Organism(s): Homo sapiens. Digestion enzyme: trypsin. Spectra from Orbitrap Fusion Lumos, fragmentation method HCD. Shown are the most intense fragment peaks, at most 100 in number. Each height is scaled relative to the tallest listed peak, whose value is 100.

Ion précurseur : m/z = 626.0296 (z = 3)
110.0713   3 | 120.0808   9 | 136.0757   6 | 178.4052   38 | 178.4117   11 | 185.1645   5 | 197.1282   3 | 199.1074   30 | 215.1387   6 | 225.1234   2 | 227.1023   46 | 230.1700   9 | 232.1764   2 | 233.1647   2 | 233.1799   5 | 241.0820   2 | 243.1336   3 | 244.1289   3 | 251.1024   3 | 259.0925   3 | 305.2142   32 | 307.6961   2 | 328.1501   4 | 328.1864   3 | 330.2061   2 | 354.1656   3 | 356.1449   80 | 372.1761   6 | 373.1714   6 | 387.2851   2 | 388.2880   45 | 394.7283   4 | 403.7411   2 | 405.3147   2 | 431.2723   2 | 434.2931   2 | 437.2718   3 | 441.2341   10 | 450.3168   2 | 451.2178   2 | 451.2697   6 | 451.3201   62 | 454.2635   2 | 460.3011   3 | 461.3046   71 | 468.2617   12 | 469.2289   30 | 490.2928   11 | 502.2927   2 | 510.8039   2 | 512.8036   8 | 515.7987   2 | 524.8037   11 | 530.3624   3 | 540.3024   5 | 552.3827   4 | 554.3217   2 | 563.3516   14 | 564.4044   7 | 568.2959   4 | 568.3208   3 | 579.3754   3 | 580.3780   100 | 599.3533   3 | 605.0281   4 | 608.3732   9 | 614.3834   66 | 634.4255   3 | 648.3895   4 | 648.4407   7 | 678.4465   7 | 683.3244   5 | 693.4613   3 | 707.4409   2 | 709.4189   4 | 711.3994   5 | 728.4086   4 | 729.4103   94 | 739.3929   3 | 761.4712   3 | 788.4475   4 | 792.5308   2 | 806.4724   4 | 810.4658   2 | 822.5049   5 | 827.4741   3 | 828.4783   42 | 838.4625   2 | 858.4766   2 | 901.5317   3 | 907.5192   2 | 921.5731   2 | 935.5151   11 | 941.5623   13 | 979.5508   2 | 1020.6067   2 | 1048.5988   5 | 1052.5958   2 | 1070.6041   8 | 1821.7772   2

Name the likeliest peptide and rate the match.
FK(tmtpro)PEELVDYK(tmtpro) (almost certain, 99%)

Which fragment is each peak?
mz,ion
120.0808,F immonium
136.0757,Y immonium
199.1074,int(PE-CO)
215.1387,int(EL-CO)
225.1234,int(EL-H2O)
227.1023,int(PE)
241.0820,int(EE-H2O)
243.1336,int(EL)
259.0925,int(EE)
305.2142,cleaved tag
307.6961,y2 2+
328.1864,int(LVD)
354.1656,int(EEL-H2O)
356.1449,int(PEE)
372.1761,int(EEL)
403.7411,b4 2+
434.2931,y1-NH3
451.3201,y1
468.2617,b5 2+
469.2289,int(PEEL)
515.7987,b6-H2O 2+
524.8037,b6 2+
530.3624,int(K(tmtpro)P)
552.3827,a2
563.3516,b2-NH3
568.2959,int(PEELV)
580.3780,b2
614.3834,y2
683.3244,int(PEELVD)
711.3994,y3-H2O
729.4103,y3
788.4475,int(K(tmtpro)PEE)
806.4724,b4
810.4658,y4-H2O
828.4783,y4
907.5192,a5
935.5151,b5
941.5623,y5
1020.6067,a6
1048.5988,b6
1052.5958,y6-H2O
1070.6041,y6

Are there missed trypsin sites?
No missed cleavages.

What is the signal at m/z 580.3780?
m/z 580.3780 is b2: the first 2 residues (FK), charge 1+.

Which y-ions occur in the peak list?
y1, y2, y3, y4, y5 and y6.